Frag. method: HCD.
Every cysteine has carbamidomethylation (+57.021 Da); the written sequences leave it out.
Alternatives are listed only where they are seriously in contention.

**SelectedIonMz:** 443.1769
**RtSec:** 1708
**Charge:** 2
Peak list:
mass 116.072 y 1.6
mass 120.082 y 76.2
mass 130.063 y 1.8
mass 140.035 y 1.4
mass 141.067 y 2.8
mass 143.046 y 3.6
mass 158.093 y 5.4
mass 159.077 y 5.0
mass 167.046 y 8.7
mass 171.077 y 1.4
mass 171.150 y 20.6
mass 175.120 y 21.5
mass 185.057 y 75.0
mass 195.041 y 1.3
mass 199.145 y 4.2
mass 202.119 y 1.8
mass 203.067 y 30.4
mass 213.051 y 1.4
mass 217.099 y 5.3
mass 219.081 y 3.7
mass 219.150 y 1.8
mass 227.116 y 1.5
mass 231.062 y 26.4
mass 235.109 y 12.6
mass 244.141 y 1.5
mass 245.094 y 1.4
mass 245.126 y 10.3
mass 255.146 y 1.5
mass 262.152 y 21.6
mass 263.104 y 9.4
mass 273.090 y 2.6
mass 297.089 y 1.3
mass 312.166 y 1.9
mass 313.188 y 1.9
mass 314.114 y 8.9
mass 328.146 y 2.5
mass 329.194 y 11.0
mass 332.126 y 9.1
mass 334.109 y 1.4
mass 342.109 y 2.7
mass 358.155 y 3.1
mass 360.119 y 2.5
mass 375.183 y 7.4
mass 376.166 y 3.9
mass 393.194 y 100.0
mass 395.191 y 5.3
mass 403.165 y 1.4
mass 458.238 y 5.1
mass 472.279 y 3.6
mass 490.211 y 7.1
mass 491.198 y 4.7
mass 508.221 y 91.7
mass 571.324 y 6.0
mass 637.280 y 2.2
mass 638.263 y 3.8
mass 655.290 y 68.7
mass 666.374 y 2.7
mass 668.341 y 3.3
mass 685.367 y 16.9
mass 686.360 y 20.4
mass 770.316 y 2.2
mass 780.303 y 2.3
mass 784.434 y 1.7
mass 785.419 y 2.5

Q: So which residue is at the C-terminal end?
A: The residue is arginine (R).

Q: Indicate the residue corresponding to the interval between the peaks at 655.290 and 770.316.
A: The two peaks differ by 115.026; this matches aspartate (D), residue mass 115.027.

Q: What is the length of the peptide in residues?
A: The peptide is 7 residues long.

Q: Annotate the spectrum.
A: 175.120 -> y1 +R, 262.152 -> y2 +S, 393.194 -> y3 +M, 508.221 -> y4 +D, 655.290 -> y5 +F, 328.146 -> y5++, 770.316 -> y6 +D, 231.062 -> b2 +DD, 158.093 -> y1-NH3, 244.141 -> y2-H2O, 245.126 -> y2-NH3, 375.183 -> y3-H2O, 376.166 -> y3-NH3, 490.211 -> y4-H2O, 491.198 -> y4-NH3, 637.280 -> y5-H2O, 638.263 -> y5-NH3, 213.051 -> b2-H2O, 360.119 -> b3-H2O, 203.067 -> a2, 219.081 -> int MS, 235.109 -> int DF-CO, 263.104 -> int DF, 334.109 -> int DMS, 120.082 -> immonium F

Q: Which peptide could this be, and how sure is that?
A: DDFDMSR
Match probability: 99%